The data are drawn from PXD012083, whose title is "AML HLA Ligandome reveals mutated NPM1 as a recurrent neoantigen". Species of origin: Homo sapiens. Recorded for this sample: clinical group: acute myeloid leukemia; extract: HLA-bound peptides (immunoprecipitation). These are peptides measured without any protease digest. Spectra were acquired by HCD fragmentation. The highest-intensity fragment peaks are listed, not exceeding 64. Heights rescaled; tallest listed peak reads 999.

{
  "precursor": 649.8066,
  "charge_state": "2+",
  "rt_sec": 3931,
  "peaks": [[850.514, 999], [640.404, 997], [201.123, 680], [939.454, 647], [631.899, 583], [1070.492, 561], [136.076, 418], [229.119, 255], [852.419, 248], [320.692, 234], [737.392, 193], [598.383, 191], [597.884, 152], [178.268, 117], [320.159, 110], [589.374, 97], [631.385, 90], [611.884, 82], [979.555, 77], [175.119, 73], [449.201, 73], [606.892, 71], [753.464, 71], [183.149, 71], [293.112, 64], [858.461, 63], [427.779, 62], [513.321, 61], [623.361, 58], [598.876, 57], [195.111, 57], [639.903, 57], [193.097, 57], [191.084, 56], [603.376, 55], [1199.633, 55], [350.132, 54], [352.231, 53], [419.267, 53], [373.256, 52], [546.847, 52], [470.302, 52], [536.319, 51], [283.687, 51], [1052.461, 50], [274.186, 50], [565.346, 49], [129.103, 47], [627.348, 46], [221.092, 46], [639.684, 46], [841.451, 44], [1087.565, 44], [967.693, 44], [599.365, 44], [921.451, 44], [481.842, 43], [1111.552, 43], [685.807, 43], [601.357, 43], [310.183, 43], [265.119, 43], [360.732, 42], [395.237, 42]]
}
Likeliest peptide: DIMSDSNYVVR
Assignment confidence: 99%
Modifications: none; Elemental formula: C54H87N15O20S; Matched intensity: 36%; Cleavages seen: 8 of 10; Protein's organism: Homo sapiens
Fragment annotation: [(201.123, "a2"), (939.454, "y8"), (1070.492, "y9"), (136.076, "imm. Y"), (229.119, "b2"), (852.419, "y7"), (737.392, "y6"), (175.119, "y1"), (373.256, "y3"), (536.319, "y4"), (274.186, "y2"), (921.451, "y8-H2O")]